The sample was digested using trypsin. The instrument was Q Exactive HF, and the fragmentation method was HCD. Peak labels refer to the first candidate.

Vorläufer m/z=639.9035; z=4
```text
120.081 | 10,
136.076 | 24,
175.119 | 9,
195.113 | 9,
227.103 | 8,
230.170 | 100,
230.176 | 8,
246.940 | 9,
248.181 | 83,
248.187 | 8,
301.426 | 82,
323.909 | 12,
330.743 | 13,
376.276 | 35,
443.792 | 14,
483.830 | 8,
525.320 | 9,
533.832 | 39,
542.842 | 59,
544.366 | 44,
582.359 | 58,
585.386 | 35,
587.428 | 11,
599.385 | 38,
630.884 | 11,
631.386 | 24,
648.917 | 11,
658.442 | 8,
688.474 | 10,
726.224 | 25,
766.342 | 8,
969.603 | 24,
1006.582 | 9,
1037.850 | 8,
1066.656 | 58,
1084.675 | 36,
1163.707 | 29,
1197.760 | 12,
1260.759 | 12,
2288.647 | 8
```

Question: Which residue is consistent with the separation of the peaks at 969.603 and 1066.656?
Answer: Delta = 97.053; match: proline (P) (residue mass 97.053).

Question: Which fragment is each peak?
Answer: 376.276 y1, 544.366 y3, 969.603 y7, 1066.656 y8, 533.832 y8^2, 1163.707 y9, 582.359 y9^2, 1260.759 y10, 630.884 y10^2, 587.428 b1, 688.474 b2, 1084.675 b6, 542.842 b6^2, 1197.760 b7, 599.385 b7^2, 648.917 b8^2, 525.320 y8-17^2, 195.113 int PP, 227.103 int PE, 230.170 intact tag

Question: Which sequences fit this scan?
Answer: [+229.1629]-K[+229.1629]TPELGIVPPPPTARPAK[+229.1629] (confident)

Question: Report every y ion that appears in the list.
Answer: y1, y3, y7, y8, y9 and y10.

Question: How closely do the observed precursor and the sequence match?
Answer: A theoretical m/z of 639.9016 puts the error at +3.0 ppm.

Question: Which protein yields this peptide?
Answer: DENN domain-containing protein 1A (Dennd1a, Q8K382), residues 706 to 723; it is shared, with other genes numbering 1.